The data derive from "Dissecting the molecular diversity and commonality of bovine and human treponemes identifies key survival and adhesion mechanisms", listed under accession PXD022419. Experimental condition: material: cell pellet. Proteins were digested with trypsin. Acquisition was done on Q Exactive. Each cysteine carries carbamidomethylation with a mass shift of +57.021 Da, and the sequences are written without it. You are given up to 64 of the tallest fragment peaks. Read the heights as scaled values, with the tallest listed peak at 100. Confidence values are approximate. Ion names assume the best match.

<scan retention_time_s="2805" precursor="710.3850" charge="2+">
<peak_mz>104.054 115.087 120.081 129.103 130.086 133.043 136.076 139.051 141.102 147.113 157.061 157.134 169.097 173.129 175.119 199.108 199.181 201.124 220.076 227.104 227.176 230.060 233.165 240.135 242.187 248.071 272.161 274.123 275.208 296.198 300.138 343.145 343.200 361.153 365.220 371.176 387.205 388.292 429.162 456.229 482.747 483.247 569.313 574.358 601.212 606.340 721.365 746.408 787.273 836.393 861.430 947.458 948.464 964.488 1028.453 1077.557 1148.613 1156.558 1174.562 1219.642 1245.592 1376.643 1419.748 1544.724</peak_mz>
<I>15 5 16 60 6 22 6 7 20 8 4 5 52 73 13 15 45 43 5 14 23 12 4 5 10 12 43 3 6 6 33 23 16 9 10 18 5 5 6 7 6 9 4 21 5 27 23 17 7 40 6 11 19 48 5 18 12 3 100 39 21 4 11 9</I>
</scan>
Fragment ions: y1 = 175.12 | y5 = 606.34 | y6 = 721.37 | y7 = 836.39 | y8 = 964.49 | y8++ = 482.75 | y10 = 1148.61 | y11 = 1219.64 | b2 = 201.12 | b3 = 272.16 | b4 = 343.20 | y8-NH3 = 947.46 | a2 = 173.13 | imm F = 120.08
Candidate: SIAALKDDFNGLR
Confidence: 99%
Elemental formula: C62H102N18O20
Backbone bonds with an ion: 8 of 12
Another precursor seems to contribute: LLCSIPAMAPESDGDGELKK (3+, m/z 711.02): y1 = 147.11 | b2 = 227.18 | y2 = 275.21 | b3 = 387.21 | y3 = 388.29 | y5 = 574.36 | y7 = 746.41 | y8 = 861.43 | y9 = 948.46 | y11 = 1174.56 | y12 = 1245.59 | y13 = 1376.64 | y15 = 1544.72